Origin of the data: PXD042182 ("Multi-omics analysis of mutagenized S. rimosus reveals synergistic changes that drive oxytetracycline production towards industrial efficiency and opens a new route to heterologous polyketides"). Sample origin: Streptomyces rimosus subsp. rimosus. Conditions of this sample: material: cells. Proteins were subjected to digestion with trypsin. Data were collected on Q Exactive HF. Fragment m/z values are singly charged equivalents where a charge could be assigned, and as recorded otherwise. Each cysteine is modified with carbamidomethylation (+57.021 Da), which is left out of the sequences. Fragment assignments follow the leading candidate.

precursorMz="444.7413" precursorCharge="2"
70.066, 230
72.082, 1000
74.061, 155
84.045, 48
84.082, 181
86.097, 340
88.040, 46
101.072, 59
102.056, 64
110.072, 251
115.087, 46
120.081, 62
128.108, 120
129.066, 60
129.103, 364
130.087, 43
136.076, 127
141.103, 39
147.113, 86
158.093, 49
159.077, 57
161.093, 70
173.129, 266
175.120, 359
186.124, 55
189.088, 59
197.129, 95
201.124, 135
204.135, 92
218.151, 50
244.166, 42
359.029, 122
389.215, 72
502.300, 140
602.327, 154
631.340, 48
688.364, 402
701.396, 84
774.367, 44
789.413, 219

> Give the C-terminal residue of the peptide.
That is arginine (R).

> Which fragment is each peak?
72.08 is imm(V), 74.06 is imm(T), 84.05 is imm(E-H2O), 86.10 is imm(L/I), 88.04 is imm(D), 102.06 is imm(E), 158.09 is y1-NH3, 159.08 is internal TG, 173.13 is a2, 175.12 is y1, 201.12 is b2, 389.22 is y3, 502.30 is y4, 631.34 is y5, 688.36 is y6, 789.41 is y7

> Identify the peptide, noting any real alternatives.
VTGEIVDR
Confidence: high